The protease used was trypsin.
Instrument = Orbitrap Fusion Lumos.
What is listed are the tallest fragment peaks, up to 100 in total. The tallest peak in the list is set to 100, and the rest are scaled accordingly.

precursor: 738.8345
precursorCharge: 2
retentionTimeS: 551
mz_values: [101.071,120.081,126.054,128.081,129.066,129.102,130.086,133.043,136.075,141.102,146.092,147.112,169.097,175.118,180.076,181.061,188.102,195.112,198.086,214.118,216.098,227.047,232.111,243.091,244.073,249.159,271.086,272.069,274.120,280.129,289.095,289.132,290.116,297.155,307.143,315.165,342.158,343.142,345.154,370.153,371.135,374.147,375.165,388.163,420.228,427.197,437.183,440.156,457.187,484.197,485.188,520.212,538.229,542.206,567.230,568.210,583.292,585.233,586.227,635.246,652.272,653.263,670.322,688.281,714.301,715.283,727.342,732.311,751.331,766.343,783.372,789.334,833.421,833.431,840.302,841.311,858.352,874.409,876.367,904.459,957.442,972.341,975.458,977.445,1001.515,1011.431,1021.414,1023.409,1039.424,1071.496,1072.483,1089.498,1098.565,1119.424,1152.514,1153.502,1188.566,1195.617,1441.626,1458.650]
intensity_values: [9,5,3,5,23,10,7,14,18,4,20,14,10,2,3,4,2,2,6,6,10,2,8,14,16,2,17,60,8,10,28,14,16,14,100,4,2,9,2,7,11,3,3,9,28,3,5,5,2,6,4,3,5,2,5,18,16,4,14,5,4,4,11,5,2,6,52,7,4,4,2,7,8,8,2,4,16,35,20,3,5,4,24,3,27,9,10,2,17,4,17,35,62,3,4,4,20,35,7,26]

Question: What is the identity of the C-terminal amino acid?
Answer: K = lysine.

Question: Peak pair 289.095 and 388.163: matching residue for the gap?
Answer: Spacing 99.068 -> valine (V), residue mass 99.068.

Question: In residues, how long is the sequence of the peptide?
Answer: Residue count: 12.

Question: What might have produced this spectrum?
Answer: QC[+57.0215]VNTFGSYIC[+57.0215]K - 0.99

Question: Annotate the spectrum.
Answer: y(1) = 147.11, y(2) = 307.14, y(3) = 420.23, y(4) = 583.29, y(5) = 670.32, y(6) = 727.34, y(7) = 874.41, y(8) = 975.46, y(9) = 1089.50, y(10) = 1188.57, b(2) = 289.10, b(3) = 388.16, y(1)-H2O = 129.10, y(1)-NH3 = 130.09, y(2)-H2O = 289.13, y(2)-NH3 = 290.12, y(8)-H2O = 957.44, y(9)-H2O = 1071.50, y(9)-NH3 = 1072.48, b(2)-H2O = 271.09, b(2)-NH3 = 272.07, b(3)-H2O = 370.15, b(3)-NH3 = 371.14, b(4)-H2O = 484.20, b(5)-NH3 = 586.23, b(6)-H2O = 732.31, b(7)-H2O = 789.33, b(8)-H2O = 876.37, b(9)-H2O = 1039.42, b(10)-H2O = 1152.51, b(10)-NH3 = 1153.50, a(1) = 101.07, internal NT-CO = 188.10, internal NT-H2O = 198.09, internal VN = 214.12, internal NT = 216.10, internal IC[+57.0215] = 274.12, internal VNT-H2O = 297.16, internal VNT = 315.17, internal C[+57.0215]VN = 374.15, internal YIC[+57.0215] = 437.18, Imm-F = 120.08, Imm-C(cam) = 133.04, Imm-Y = 136.08

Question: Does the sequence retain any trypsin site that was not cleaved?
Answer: There are none.

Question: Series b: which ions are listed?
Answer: b2 and b3.